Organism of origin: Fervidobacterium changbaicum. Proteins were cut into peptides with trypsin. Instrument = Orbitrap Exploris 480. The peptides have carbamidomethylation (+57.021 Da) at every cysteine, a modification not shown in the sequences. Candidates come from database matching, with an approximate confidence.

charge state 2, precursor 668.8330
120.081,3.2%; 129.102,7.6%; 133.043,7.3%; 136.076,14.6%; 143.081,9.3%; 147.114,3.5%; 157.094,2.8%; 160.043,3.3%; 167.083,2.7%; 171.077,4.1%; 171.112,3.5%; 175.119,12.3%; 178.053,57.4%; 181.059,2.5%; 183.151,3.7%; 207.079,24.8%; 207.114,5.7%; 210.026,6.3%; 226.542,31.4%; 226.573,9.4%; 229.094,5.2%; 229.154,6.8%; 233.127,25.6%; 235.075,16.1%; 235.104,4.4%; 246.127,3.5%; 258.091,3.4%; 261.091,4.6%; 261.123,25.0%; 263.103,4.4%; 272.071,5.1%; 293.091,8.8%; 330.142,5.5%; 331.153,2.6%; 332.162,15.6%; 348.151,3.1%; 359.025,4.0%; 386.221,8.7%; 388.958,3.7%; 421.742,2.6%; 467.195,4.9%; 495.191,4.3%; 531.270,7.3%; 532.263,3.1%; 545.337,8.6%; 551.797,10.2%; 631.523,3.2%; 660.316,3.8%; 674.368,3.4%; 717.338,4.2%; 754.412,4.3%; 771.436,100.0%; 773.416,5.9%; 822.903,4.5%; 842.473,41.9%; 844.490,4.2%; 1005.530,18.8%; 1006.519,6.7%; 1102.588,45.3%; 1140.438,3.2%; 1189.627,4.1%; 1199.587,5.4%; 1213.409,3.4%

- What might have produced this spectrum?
  M[+15.9949]SPYAPEASVIR
P(correct): 99%

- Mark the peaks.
  Imm-Y (136.076); b2-CH4SO+ (171.077); y1+ (175.119); a2+ (207.079); internal PY-CO (233.127); b2+ (235.075); internal PY (261.123); internal PYA (332.162); y7++ (386.221); y8++ (421.742); a4+ (467.195); b4+ (495.191); y5+ (545.337); y10++ (551.797); precursor-NH3++ (660.316); y7-NH3+ (754.412); y7+ (771.436); y8+ (842.473); y9+ (1005.530); y10+ (1102.588); y11+ (1189.627)

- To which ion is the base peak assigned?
  At m/z 771.436: y7+, corresponding to the last 7 residues (PEASVIR), charge 1+.

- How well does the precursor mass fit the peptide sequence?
  Since the calculated m/z is 668.8319, the error works out to +1.6 ppm.

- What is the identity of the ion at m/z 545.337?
  The m/z 545.337 peak is y5+, meaning the last 5 residues (ASVIR), charge 1+.

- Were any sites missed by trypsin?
  There are none.